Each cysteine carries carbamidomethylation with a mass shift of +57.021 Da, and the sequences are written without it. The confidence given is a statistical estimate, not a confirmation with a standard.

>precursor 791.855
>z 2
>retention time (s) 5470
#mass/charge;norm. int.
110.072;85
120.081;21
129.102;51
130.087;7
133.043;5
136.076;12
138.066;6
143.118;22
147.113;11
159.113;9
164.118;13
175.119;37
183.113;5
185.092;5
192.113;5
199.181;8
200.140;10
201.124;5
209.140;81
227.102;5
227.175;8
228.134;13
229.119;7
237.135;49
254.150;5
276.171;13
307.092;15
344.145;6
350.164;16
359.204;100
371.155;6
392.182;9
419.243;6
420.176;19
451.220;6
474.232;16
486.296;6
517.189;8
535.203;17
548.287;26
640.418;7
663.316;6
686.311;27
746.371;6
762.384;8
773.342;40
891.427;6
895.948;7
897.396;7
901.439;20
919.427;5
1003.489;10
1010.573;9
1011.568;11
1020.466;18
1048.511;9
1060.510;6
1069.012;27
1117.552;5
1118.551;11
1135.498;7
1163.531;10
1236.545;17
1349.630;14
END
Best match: [+27.9949]-YDLDFKSPDDPSR (highly likely)
Mods: formylation on the N-terminus
Cleavages seen: 9 of 12
Observed mass: 1581.695 Da
Order not fixed by the main ion series: Y1-D2, P8-D9, P11-S12
Identified fragments: 120.08 (imm(F)) | 136.08 (imm(Y)) | 175.12 (y1+) | 307.09 (b2+) | 344.15 (int(DLD)) | 359.20 (y3+) | 392.18 (a3+) | 420.18 (b3+) | 451.22 (y8++) | 474.23 (y4+) | 517.19 (b4-H2O+) | 535.20 (b4+) | 686.31 (y6+) | 773.34 (y7+) | 897.40 (b7+) | 901.44 (y8+) | 1048.51 (y9+) | 1163.53 (y10+)

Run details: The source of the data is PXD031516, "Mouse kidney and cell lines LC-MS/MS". The biological source of the sample is Mus musculus. The sample: genotype: wild type. Proteolysis was carried out with trypsin. Fragmented using HCD.